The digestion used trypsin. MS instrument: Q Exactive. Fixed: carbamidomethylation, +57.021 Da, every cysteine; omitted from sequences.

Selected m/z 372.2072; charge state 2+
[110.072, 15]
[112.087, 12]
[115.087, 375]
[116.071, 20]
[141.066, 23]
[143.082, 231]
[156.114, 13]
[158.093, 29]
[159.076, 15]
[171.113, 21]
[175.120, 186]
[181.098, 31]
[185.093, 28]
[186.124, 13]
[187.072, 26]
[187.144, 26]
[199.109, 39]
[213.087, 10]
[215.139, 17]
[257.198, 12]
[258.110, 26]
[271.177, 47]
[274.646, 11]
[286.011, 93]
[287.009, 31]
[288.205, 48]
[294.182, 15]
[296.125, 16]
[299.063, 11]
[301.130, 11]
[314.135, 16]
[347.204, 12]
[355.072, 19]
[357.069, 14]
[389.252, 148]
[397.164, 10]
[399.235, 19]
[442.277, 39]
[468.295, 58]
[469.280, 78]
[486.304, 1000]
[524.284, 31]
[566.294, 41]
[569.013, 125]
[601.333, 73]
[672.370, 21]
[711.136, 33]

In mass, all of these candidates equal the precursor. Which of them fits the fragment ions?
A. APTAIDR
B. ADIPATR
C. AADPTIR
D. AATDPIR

C, which is AADPTIR.

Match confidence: near certain, 99%
Peak labels: y(1) (175.120) | y(2) (288.205) | y(3) (389.252) | y(4) (486.304) | y(5) (601.333) | y(6) (672.370) | b(2) (143.082) | b(3) (258.110) | y(1)-NH3 (158.093) | y(2)-NH3 (271.177) | y(4)-H2O (468.295) | y(4)-NH3 (469.280) | a(2) (115.087) | int AD-CO (159.076) | int PT-CO (171.113) | int PT-H2O (181.098) | int DP-CO (185.093) | int AD (187.072) | int TI-CO (187.144) | int PT (199.109) | int DP (213.087) | int TI (215.139) | int DPT-H2O (296.125) | int DPT (314.135) | immonium R-NH3 (112.087)